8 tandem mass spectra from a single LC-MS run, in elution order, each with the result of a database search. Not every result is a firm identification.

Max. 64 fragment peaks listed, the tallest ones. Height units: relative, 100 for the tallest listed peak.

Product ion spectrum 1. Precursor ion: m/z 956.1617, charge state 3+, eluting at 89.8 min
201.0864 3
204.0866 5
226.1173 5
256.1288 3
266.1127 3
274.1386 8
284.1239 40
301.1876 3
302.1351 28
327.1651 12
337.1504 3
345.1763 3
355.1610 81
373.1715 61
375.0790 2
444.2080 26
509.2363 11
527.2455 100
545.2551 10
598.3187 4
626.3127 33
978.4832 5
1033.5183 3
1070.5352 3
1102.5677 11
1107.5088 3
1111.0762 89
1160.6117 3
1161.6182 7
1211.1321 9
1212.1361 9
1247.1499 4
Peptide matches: not identified

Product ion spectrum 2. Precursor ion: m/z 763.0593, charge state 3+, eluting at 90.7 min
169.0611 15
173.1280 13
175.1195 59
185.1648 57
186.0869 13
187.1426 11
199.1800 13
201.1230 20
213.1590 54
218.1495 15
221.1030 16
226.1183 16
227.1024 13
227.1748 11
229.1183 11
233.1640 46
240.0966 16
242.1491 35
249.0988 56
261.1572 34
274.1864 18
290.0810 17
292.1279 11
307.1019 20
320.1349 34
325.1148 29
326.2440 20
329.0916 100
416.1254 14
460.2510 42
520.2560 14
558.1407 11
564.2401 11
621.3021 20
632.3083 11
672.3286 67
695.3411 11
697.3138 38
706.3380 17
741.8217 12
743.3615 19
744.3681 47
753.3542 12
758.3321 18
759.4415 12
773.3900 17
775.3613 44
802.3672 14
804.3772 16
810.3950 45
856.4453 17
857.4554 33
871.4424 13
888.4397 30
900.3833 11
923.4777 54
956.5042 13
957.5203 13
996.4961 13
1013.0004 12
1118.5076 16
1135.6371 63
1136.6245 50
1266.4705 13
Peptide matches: unknown

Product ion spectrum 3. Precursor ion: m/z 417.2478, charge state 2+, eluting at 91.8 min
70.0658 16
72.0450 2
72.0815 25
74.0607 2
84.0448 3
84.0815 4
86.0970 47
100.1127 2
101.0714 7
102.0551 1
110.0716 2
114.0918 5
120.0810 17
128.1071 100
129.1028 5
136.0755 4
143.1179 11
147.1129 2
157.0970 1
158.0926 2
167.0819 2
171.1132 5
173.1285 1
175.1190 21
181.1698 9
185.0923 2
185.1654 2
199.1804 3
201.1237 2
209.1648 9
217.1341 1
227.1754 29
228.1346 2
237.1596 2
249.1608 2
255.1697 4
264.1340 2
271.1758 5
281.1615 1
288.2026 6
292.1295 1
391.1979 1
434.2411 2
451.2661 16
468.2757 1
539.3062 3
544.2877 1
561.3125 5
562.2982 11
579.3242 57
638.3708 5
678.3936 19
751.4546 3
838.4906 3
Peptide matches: not identified

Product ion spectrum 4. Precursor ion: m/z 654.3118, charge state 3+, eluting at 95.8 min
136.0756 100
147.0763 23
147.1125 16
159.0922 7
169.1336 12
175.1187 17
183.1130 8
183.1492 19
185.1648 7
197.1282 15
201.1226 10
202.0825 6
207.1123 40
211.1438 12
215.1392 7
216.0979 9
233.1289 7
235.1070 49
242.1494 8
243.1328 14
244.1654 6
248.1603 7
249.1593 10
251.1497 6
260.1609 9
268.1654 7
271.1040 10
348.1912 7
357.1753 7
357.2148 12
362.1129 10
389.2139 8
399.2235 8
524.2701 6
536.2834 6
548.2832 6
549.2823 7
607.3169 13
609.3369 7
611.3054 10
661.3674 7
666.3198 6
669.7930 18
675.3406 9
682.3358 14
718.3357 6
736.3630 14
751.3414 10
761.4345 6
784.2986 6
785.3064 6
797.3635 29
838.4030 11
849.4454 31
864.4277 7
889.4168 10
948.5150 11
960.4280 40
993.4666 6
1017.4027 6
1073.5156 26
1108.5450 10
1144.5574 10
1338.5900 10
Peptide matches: no reliable match

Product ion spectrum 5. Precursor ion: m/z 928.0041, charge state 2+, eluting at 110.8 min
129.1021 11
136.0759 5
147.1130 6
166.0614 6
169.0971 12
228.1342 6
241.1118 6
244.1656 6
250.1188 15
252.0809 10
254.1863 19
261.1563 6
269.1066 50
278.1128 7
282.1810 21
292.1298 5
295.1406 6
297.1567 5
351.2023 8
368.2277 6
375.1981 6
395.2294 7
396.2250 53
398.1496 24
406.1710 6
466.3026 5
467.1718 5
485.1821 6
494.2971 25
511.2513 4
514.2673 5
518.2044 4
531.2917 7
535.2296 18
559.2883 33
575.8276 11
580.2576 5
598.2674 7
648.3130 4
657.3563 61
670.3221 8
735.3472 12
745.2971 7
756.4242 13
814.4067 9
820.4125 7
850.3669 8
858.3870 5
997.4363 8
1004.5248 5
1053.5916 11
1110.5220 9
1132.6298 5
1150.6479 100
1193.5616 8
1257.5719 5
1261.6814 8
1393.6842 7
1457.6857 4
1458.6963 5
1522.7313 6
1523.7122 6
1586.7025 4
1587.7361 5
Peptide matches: no confident match

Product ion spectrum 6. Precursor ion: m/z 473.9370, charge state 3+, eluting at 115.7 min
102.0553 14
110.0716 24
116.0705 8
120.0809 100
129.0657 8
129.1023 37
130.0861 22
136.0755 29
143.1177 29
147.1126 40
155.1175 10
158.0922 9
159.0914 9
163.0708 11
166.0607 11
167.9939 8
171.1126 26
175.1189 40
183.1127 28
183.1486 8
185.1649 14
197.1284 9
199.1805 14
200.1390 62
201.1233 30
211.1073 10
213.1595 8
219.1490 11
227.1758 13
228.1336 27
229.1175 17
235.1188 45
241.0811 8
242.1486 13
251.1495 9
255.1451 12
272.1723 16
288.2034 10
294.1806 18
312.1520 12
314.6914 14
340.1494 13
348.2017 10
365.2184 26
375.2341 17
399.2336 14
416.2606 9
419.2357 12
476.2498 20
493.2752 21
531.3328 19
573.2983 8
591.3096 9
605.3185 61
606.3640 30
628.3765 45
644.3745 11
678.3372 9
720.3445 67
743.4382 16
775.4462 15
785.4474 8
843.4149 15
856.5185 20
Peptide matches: unknown

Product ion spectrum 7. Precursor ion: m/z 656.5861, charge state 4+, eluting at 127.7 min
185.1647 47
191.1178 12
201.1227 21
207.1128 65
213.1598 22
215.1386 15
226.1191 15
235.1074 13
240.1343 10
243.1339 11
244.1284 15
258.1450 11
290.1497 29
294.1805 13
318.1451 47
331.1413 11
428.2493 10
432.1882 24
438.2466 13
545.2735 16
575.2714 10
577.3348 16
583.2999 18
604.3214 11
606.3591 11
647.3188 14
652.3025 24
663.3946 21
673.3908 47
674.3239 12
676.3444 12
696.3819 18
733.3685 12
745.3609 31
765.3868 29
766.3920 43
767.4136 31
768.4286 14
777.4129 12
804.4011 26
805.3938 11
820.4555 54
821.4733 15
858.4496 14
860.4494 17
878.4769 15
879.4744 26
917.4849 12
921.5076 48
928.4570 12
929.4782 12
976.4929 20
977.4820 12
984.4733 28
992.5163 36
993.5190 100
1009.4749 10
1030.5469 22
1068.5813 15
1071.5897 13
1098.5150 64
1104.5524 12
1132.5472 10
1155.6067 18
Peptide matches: no confident match
Several fragments fit a peptide of similar m/z: GVSFTFGAEVVAK [z=2] - 244.1284 [b3] | 673.3908 [y7] | 820.4555 [y8] | 921.5076 [y9] | 1155.6067 [y11]

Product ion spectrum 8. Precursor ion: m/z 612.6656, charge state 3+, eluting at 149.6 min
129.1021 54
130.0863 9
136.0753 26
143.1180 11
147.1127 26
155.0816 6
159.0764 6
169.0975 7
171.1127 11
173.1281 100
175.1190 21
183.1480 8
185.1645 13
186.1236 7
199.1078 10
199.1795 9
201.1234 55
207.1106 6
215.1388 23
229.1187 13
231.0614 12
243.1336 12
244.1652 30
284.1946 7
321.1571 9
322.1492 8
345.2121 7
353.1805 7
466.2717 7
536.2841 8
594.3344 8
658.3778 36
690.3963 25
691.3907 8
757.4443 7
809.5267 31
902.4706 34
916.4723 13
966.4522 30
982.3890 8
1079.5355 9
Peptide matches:
  GLEHVTVDDLVAEITPK - confident
Chemical formula: C81H134N20O28
Cleavages seen: 8 of 16
Fragment matches: 129.1021 [y1-H2O] | 130.0863 [y1-NH3] | 143.1180 [a2] | 147.1127 [y1] | 171.1127 [b2] | 244.1652 [y2] | 284.1946 [int LVA] | 345.2121 [y3] | 536.2841 [b5] | 658.3778 [y6] | 757.4443 [y7] | 966.4522 [b9] | 1079.5355 [b10]

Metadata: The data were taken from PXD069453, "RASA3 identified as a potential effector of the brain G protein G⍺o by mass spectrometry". This sample is of Mus musculus origin. Experimental condition: material: whole brain lysate immunoprecipitate; treatment: anti-Gαo IP, GTPγS; dose: 100 µM nucleotide; extract: gel plug in-gel tryptic digest. The peptides come from proteins digested with trypsin. Spectra were acquired on Q Exactive Plus.